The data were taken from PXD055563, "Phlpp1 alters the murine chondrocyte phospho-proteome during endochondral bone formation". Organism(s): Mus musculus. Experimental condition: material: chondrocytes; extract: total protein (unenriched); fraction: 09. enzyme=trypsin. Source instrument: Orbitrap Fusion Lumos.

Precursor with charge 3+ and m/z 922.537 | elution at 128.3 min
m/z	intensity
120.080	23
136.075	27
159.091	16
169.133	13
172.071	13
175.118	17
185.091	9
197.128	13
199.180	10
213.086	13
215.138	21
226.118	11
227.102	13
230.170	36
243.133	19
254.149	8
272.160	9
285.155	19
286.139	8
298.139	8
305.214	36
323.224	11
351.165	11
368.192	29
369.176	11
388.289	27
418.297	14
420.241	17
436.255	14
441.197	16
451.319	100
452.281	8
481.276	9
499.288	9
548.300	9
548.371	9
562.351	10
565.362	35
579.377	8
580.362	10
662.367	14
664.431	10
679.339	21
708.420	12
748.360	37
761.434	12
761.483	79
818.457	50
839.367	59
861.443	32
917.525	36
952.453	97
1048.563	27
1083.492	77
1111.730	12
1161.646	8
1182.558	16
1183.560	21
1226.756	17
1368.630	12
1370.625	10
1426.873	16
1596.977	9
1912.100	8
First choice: NGLTLIELWEGLTVDDIK(+304.21)K(+304.21) - confident
Monoisotopic mass: 2764.5872 Da; Bonds covered: 9 of 18; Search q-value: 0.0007; Protein: Succinyl-CoA:3-ketoacid coenzyme A transferase 1, mitochondrial (Oxct1, Q9D0K2); Position in protein: 482-500; Precursor neutral mass: 2764.589 Da
Ions assigned: 451.319 [y1 +K(+304.21)], 1111.730 [y4 +DIK(+304.21)], 1226.756 [y5 +D], 1426.873 [y7 +TV], 1596.977 [y9 +GL], 1912.100 [y11 +WE], 172.071 [b2 +NG], 285.155 [b3 +L], 499.288 [b5 +TL], 761.483 [y8-H2O++], 368.192 [b4-H2O], 369.176 [b4-NH3], 481.276 [b5-H2O], 254.149 [int(GLT-H2O)], 272.160 [int(GLT)], 159.091 [imm W], 305.214 [intact tag]